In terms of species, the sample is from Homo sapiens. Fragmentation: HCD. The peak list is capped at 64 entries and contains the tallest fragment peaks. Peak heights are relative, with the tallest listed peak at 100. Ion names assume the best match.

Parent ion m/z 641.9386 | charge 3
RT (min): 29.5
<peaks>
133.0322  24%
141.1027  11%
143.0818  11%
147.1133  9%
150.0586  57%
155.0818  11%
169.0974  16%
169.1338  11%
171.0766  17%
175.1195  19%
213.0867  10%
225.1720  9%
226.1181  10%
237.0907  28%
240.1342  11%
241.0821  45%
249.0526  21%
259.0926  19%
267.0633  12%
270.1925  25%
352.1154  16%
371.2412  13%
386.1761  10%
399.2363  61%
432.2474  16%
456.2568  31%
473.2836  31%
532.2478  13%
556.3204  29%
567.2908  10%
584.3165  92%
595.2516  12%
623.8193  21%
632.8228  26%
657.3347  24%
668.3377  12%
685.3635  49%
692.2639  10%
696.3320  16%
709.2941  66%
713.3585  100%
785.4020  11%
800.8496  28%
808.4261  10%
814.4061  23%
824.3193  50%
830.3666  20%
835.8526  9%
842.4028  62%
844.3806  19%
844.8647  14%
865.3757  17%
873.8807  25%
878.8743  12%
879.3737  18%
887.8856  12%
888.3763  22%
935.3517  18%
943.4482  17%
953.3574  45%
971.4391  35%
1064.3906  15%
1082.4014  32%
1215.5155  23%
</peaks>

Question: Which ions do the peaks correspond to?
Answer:
150.0586	y1
237.0907	y2
595.2516	y5
709.2941	y6
824.3193	y7
953.3574	y8
1082.4014	y9
270.1925	b2
399.2363	b3
456.2568	b4
584.3165	b5
713.3585	b6
842.4028	b7
971.4391	b8
1215.5155	b10
800.8496	b13++
887.8856	b15++
692.2639	y6-NH3
935.3517	y8-H2O
1064.3906	y9-H2O
567.2908	b5-NH3
696.3320	b6-NH3
835.8526	b14-NH3++
878.8743	b15-H2O++
879.3737	b15-NH3++
371.2412	a3
556.3204	a5
685.3635	a6
814.4061	a7
943.4482	a8
241.0821	internal EE-H2O
259.0926	internal EE
386.1761	internal DNR

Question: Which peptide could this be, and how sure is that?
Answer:
  RLEGQEEEEDNRDSSM (secure, 99%)

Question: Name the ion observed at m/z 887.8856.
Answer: mz=887.8856; ion=b15++; description=the first 15 residues (RLEGQEEEEDNRDSS), charge 2+